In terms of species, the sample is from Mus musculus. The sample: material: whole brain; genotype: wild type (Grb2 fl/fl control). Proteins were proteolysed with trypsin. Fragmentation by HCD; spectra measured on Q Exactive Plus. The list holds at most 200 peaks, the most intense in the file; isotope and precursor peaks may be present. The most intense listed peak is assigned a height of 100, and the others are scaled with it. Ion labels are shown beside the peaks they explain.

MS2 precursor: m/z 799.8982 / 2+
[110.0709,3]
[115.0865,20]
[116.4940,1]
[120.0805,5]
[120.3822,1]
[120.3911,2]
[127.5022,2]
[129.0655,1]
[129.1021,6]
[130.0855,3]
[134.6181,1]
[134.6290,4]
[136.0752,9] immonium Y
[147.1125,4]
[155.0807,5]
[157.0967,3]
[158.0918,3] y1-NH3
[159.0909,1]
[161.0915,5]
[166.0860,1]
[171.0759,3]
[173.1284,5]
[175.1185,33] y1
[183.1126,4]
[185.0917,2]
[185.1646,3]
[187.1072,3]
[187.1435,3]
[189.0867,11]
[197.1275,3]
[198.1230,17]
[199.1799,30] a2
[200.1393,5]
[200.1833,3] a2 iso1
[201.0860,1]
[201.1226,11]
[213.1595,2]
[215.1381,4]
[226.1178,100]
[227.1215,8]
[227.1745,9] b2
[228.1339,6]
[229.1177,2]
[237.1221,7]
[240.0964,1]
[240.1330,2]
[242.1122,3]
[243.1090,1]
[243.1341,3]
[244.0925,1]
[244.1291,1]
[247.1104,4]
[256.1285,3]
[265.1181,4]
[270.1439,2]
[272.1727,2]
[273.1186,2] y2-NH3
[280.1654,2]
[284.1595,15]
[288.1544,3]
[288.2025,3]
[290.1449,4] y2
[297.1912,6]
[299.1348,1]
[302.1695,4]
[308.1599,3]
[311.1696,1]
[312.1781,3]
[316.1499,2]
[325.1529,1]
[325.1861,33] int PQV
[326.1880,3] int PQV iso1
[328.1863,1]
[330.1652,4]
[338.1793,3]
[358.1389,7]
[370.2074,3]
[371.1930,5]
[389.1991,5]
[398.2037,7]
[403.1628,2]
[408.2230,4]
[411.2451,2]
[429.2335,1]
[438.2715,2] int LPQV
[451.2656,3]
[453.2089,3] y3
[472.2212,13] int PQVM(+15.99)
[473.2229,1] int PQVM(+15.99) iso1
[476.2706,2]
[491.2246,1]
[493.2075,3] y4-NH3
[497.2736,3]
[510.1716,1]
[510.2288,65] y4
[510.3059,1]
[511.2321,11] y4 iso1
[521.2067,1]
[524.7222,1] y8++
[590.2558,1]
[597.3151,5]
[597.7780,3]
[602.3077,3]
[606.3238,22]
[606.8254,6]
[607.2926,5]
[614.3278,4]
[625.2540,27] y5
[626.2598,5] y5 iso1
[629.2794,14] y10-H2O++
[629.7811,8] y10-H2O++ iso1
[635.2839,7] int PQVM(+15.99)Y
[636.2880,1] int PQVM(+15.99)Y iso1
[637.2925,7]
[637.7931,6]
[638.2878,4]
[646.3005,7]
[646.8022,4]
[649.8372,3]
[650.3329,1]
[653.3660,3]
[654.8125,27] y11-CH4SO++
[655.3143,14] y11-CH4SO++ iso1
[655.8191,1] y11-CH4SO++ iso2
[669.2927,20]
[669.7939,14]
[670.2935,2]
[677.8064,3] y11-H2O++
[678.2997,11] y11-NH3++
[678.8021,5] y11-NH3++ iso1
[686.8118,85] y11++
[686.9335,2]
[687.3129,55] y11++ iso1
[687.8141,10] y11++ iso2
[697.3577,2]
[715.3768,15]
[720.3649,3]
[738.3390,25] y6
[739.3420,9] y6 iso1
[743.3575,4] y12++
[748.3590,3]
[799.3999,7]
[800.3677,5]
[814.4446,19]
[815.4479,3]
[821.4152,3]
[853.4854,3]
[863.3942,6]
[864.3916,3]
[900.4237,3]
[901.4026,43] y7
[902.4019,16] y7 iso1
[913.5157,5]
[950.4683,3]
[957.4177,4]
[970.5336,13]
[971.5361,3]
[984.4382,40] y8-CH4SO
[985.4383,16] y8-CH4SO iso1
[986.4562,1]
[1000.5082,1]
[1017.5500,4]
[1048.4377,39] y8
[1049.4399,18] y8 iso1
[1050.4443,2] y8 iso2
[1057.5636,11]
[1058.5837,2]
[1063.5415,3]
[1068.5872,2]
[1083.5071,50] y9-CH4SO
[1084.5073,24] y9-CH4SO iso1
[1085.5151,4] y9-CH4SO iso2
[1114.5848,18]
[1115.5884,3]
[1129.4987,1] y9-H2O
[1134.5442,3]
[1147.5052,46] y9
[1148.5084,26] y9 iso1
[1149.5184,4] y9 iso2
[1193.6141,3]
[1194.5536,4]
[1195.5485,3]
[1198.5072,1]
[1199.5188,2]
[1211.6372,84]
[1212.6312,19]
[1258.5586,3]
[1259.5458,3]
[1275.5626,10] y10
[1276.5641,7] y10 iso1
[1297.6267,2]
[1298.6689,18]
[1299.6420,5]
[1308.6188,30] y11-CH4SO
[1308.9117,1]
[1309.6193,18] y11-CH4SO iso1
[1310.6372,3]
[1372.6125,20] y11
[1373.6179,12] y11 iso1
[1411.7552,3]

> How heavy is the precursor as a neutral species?
Result 1597.782 Da; calc: (m/z − 1.00728) × 2.

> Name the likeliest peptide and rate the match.
LLPQVM(+15.99)YLDGYDR
Estimated confidence: 0.99